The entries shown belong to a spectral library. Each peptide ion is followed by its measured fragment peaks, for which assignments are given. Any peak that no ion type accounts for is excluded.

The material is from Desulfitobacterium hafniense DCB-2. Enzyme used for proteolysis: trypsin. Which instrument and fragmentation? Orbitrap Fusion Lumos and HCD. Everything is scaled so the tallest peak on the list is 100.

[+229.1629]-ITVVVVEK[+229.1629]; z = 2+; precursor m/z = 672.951
<peaks>
102.06:2 imm E
171.15:2 int(VV-CO)
173.13:4 int(TV-CO)
183.11:2 int(TV-H2O)
199.15:4 int(VV)
201.12:8 int(TV)
230.17:100 intact tag
298.21:2 int(VVV)
300.19:8 int(TVV)
315.26:28 a1+
343.26:33 b1+
376.28:28 y1+
399.26:4 int(TVVV)
416.31:3 a2+
426.29:5 b2-H2O+
444.30:37 b2+
487.31:2 y2-H2O+
505.32:24 y2+
515.38:10 a3+
525.36:8 b3-H2O+
543.37:34 b3+
604.39:29 y3+
614.45:4 a4+
642.44:47 b4+
663.94:2 prec-H2O++
703.46:30 y4+
713.52:4 a5+
741.51:34 b5+
802.53:26 y5+
840.58:14 b6+
901.60:12 y6+
969.62:9 b7+
1002.65:30 y7+
</peaks>
Match probability: 0.99